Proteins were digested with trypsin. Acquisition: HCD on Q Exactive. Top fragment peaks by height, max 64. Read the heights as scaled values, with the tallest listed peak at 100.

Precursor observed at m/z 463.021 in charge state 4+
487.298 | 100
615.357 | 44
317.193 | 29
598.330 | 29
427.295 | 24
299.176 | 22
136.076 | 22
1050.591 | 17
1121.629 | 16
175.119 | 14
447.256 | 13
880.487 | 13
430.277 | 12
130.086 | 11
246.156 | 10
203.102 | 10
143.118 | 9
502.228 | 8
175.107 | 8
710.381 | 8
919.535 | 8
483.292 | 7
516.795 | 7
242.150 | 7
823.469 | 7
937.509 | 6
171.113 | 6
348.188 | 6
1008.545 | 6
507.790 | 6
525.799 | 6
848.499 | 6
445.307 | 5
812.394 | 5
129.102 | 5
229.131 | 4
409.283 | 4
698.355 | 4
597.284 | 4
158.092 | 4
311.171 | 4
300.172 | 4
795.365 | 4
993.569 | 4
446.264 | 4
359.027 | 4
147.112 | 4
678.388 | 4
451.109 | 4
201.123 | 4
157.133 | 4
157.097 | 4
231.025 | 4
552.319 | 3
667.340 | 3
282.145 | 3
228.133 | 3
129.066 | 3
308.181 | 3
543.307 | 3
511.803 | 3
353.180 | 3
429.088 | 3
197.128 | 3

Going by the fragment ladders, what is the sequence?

The precursor m/z of 463.021 at charge 4+ translates to a neutral mass of 1848.055 Da.

Starting from water plus a proton (19.018), the y series reads from the C-terminus:
y1 175.119: +156.101 = R
y2 246.156: +71.037 = A
y3 317.193: +71.037 = A
y4 430.277: +113.084 = L/I
y5 487.298: +57.021 = G
y6 615.357: +128.059 = Q
Step from the final y ion to the whole peptide (MH+): 1233.71 = a stretch that the mass alone does not identify

In the b series, reading runs from the N-terminus and begins at a proton (1.007):
b2 203.102: +202.095 = possibly A + M, or T + T
b(n) 710.381: +507.279 = a stretch that the mass alone does not identify
b(n) 823.469: +113.088 = L/I
b(n) 880.487: +57.018 = G
b(n) 993.569: +113.082 = L/I
b(n) 1050.591: +57.022 = G
b(n) 1121.629: +71.038 = A

Between the cleavages of b 1121.629 and y 615.357, by the precursor mass: 113.08 = L/I

That gives [202.095][507.279]LGLGALQGLAAR; these steps do not settle the rest. Mass does not tell L from I, so L stands for either.

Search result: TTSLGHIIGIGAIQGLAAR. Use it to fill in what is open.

The gap of 202.095 is TT, calculated 202.095.
The gap of 507.279 is SLGHI, calculated 507.281.
Its calculated mass is 1848.058 Da, and the precursor gives 1848.055.

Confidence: very strong, 99%
Peak annotations: [(487.30, "y5"), (615.36, "y6"), (317.19, "y3"), (598.33, "y6-NH3"), (1050.59, "b11"), (1121.63, "b12"), (175.12, "y1"), (880.49, "b9"), (430.28, "y4"), (246.16, "y2"), (203.10, "b2"), (143.12, "LG-CO internal"), (175.11, "a2"), (710.38, "b7"), (516.80, "b11-H2O^2"), (242.15, "IQ internal"), (823.47, "b8"), (171.11, "LG internal"), (525.80, "b11^2"), (229.13, "y2-NH3"), (158.09, "y1-NH3"), (993.57, "b10"), (201.12, "SL internal"), (228.13, "GIG internal"), (129.07, "GA internal"), (308.18, "y6^2")]